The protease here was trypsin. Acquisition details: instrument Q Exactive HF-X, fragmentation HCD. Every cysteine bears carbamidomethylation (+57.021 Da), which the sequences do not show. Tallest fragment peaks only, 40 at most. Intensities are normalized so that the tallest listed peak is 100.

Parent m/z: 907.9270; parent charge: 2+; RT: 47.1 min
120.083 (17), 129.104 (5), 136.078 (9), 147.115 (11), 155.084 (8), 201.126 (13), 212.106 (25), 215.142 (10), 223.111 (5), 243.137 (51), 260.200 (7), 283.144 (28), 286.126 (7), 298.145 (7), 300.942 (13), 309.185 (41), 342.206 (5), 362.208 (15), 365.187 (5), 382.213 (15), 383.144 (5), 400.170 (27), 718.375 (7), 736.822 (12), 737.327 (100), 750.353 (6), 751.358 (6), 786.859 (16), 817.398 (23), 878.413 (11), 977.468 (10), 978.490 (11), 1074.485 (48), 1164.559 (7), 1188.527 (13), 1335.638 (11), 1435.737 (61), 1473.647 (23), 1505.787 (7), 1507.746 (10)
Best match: LEVPGMNPCPNCGELK
Confidence: 90%
Chemical formula: C75H123N21O25S3; Monoisotopic mass: 1813.8161 Da; Explained intensity: 53%; Cleavages seen: 7 of 15; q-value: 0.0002; Observed mass: 1813.839 Da; Order taken from the database: L1-E2, P4-M6, P8-C9, P10-E14
Assigned peaks:
ion	m/z
y1-H2O	129.10
y1	147.12
internal-PG	155.08
internal-NP	212.11
a2	215.14
b2	243.14
y2	260.20
internal-PGM	286.13
b3	342.21
internal-PGMN	400.17
y13++	737.33
y14++	786.86
y7	817.40
y9	1074.49
y10	1188.53
y13	1473.65